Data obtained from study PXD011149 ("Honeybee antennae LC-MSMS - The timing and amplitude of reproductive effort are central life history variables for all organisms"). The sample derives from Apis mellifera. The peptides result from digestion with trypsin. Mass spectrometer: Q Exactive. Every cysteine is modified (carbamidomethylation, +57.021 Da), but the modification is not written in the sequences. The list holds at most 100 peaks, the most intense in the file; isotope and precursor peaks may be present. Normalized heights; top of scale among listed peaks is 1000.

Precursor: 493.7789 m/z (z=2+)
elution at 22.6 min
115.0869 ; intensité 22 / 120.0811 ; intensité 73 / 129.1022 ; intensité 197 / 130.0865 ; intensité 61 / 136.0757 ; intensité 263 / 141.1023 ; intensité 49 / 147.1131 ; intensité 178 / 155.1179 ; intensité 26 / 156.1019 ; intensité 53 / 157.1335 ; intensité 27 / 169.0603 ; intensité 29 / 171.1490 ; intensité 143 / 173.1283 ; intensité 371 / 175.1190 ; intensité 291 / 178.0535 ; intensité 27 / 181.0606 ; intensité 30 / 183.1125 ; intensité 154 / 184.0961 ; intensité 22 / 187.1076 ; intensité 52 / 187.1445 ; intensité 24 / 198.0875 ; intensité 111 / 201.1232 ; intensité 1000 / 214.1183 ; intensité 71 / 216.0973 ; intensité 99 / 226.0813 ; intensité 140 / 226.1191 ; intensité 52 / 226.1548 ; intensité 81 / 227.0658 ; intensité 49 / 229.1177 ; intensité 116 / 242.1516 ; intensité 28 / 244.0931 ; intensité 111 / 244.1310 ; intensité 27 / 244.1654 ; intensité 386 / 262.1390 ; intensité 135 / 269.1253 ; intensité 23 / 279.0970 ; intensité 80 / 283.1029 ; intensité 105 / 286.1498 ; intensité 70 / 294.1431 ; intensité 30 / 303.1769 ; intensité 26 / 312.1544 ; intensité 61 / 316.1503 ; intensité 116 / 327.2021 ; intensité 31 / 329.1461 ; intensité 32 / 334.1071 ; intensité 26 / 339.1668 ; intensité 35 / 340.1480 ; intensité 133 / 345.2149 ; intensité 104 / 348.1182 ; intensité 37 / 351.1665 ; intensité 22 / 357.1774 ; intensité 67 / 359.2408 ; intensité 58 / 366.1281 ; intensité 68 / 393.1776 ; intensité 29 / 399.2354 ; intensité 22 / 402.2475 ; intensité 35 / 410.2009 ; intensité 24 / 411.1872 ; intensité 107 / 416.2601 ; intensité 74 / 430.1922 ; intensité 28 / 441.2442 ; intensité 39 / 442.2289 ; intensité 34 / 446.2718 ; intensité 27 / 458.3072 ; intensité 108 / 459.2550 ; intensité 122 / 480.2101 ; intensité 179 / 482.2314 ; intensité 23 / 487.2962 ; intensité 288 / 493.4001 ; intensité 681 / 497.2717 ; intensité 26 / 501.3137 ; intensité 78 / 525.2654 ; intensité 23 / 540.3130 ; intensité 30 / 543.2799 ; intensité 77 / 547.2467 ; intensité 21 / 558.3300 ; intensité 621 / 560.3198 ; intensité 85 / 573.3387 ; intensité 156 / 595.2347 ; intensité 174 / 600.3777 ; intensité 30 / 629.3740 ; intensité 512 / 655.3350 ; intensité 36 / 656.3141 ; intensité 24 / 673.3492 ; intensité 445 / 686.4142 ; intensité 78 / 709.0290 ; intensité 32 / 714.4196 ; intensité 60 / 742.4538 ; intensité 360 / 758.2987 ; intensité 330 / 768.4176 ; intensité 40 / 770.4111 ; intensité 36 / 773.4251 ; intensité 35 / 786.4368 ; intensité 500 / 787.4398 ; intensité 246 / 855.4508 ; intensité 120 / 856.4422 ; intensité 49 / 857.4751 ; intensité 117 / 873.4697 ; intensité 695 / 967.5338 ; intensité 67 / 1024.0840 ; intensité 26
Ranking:
1. ISLDVNTPK (0.99)
PTMs: none
Chemical formula: C43H75N11O15
Calculated mass: 985.5444 Da
Matched intensity: 49%
Bond coverage: 8 of 8
Protein match: Vitellogenin (Vg, Q868N5)
Residues: 1007-1015
Species: Apis mellifera
Precursor neutral mass: 985.543 Da
Order not fixed by the main ion series: none
Peak identities:
* 129.1022 = y(1)-H2O
* 130.0865 = y(1)-NH3
* 147.1131 = y(1)
* 173.1283 = a(2)
* 183.1125 = b(2)-H2O
* 198.0875 = int NT-H2O
* 201.1232 = b(2)
* 214.1183 = int VN
* 216.0973 = int NT
* 226.1548 = y(2)-H2O
* 229.1177 = int LD
* 244.1654 = y(2)
* 316.1503 = int SLD
* 327.2021 = y(3)-H2O
* 329.1461 = int DVN
* 345.2149 = y(3)
* 430.1922 = int DVNT
* 441.2442 = y(4)-H2O
* 442.2289 = y(4)-NH3
* 459.2550 = y(4)
* 540.3130 = y(5)-H2O
* 558.3300 = y(5)
* 655.3350 = y(6)-H2O
* 673.3492 = y(6)
* 768.4176 = y(7)-H2O
* 786.4368 = y(7)
* 787.4398 = y(7)+i
* 855.4508 = y(8)-H2O
* 856.4422 = y(8)-NH3
* 873.4697 = y(8)